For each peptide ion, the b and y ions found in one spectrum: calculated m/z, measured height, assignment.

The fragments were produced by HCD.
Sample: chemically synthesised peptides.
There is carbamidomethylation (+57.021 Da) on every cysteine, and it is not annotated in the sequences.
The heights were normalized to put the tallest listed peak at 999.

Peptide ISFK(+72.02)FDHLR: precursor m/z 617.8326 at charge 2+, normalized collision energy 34
175.119 [259](y1)  201.123 [219](b2)  288.203 [147](y2)  344.182 [10](y5++)  348.192 [122](b3)  425.262 [587](y3)
444.240 [278](y6++)  517.775 [261](y7++)  540.289 [337](y4)  548.308 [21](b4)  561.291 [341](y8++)  687.357 [999](y5)
810.403 [9](b6)  887.473 [647](y6)  947.462 [34](b7)  1034.542 [497](y7)  1121.574 [537](y8)

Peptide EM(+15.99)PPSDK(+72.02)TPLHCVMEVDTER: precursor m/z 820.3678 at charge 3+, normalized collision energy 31
175.119 [999](y1)  277.085 [625](b2)  304.162 [74](y2)  374.138 [52](b3)  405.209 [338](y3)  437.187 [58](b7++)
471.191 [134](b4)  520.236 [199](y4)  536.237 [21](b9++)  569.747 [107](y9++)  619.305 [285](y5)  743.345 [130](y12++)
748.347 [255](y6)  790.858 [16](b13++)  879.388 [200](y7)  893.927 [234](y14++)  920.899 [28](b15++)  978.456 [344](y8)
1078.471 [168](b18++)  1142.992 [78](b19++)  1485.682 [46](y12)  1786.846 [40](y14)

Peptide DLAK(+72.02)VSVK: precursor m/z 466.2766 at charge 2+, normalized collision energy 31
147.113 [293](y1)  229.118 [458](b2)  246.181 [68](y2)  300.155 [36](b3)  333.213 [213](y3)  352.221 [92](y6++)
408.763 [7](y7++)  432.282 [260](y4)  500.271 [34](b4)  599.340 [27](b5)  632.398 [319](y5)  703.435 [999](y6)
816.519 [1](y7)

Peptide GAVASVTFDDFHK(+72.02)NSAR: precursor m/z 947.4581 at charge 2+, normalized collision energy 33
129.066 [18](b2)  175.119 [88](y1)  228.134 [421](b3)  246.156 [37](y2)  299.171 [147](b4)  333.188 [60](y3)
386.203 [105](b5)  447.231 [145](y4)  523.754 [18](y8++)  581.268 [41](y9++)  586.320 [27](b7)  647.347 [191](y5)
654.802 [75](y10++)  705.326 [152](y11++)  754.860 [61](y12++)  784.406 [215](y6)  798.376 [110](y13++)  824.884 [19](b15++)
833.895 [111](y14++)  883.429 [21](y15++)  931.474 [403](y7)  963.442 [26](b10)  1046.501 [307](y8)  1161.528 [443](y9)
1247.569 [21](b12)  1308.597 [484](y10)  1409.644 [999](y11)  1508.713 [227](y12)  1595.745 [332](y13)  1648.760 [20](b15)
1666.782 [151](y14)

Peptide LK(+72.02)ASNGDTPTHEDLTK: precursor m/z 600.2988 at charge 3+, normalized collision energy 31
147.113 [755](y1)  248.160 [505](y2)  314.207 [999](b2)  361.245 [361](y3)  371.690 [44](y6++)  385.245 [286](b3)
422.214 [223](y7++)  470.740 [501](y8++)  476.271 [135](y4)  521.264 [462](y9++)  605.314 [124](y5)  607.288 [132](y11++)
643.341 [50](b6)  664.310 [318](y12++)  707.826 [376](y13++)  719.826 [10](b13++)  742.373 [237](y6)  743.344 [825](y14++)
758.368 [76](b7)  776.368 [53](b14++)  843.402 [302](y15++)  843.421 [302](y7)  940.473 [906](y8)  1041.521 [214](y9)
1156.548 [98](y10)  1213.570 [25](y11)  1327.612 [32](y12)  1414.645 [32](y13)

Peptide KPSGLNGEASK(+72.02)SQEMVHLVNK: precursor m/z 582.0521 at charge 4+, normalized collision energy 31
131.081 [32](y2++)  147.113 [909](y1)  226.155 [195](b2)  242.150 [416](b5++)  261.156 [841](y2)  305.687 [616](y5++)
355.221 [152](y6++)  360.224 [436](y3)  462.247 [90](y11+++)  473.308 [164](y4)  483.293 [160](b5)  485.263 [58](y8++)
549.292 [77](y9++)  576.958 [205](y15+++)  592.808 [999](y10++)  610.367 [282](y5)  692.866 [440](y11++)  709.436 [335](y6)
736.382 [663](y12++)  743.363 [75](b14++)  771.901 [482](y13++)  840.476 [360](y7)  941.469 [614](b10)  969.519 [247](y8)
1050.523 [214](y19++)  1184.609 [77](y10)

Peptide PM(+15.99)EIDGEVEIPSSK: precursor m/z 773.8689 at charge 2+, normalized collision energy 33
147.113 [591](y1)  245.095 [424](b2)  374.138 [318](b3)  418.230 [999](y4)  487.222 [249](b4)  531.314 [145](y5)
1016.424 [195](b9)  1060.516 [264](y10)  1129.508 [151](b10)

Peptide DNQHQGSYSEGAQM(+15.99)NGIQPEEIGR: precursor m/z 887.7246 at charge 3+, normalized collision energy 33
175.119 [271](y1)  230.077 [23](b2)  232.140 [173](y2)  345.224 [155](y3)  350.685 [88](y6++)  358.136 [21](b3)
474.267 [109](y4)  495.195 [59](b4)  602.237 [32](b11++)  603.310 [72](y5)  623.253 [130](b5)  680.275 [52](b6)
700.362 [999](y6)  767.307 [62](b7)  775.302 [35](b14++)  828.421 [449](y7)  860.834 [28](b16++)  930.370 [76](b8)
941.505 [82](y8)  998.527 [216](y9)  1017.402 [46](b9)  1112.569 [180](y10)  1146.445 [97](b10)  1203.466 [75](b11)
1259.605 [46](y11)  1274.503 [94](b12)  1402.562 [93](b13)